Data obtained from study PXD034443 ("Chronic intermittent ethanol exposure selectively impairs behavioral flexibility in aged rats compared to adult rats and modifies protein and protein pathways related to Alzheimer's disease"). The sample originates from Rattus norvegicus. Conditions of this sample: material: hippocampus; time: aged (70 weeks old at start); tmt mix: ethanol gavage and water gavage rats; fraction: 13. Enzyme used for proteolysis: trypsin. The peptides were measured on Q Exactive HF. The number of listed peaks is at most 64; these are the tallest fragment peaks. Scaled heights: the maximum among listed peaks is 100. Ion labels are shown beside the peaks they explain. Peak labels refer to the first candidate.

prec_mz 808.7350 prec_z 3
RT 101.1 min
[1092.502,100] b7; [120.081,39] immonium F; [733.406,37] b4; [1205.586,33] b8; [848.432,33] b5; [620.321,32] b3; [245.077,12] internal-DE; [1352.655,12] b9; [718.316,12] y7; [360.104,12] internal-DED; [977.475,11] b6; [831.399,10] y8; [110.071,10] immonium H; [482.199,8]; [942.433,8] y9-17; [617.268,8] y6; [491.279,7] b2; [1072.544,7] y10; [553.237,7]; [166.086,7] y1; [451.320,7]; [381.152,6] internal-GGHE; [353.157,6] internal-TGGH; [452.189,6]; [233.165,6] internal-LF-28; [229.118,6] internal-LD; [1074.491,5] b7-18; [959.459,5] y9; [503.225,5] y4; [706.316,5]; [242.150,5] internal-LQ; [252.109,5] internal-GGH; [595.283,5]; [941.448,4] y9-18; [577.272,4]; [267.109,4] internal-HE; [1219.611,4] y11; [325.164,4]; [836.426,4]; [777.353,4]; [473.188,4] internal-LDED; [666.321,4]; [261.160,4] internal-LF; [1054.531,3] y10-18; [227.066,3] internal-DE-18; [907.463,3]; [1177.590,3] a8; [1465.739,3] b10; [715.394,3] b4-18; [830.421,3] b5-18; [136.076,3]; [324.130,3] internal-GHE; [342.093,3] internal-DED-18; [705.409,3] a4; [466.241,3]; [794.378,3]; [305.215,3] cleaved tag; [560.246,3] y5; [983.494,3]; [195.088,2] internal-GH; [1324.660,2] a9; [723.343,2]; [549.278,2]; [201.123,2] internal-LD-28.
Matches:
1) (+304.21)-GEELDEDLFLQLTGGHEAF (secure, 99%)
Formula: C102[13C]7H163N23[15N]2O37
Calculated monoisotopic mass: 2423.1817 Da
Mass error: +0.6 ppm
Bond coverage: 15 of 18
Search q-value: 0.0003
Taxon: Rattus norvegicus
Neutral mass: 2423.183 Da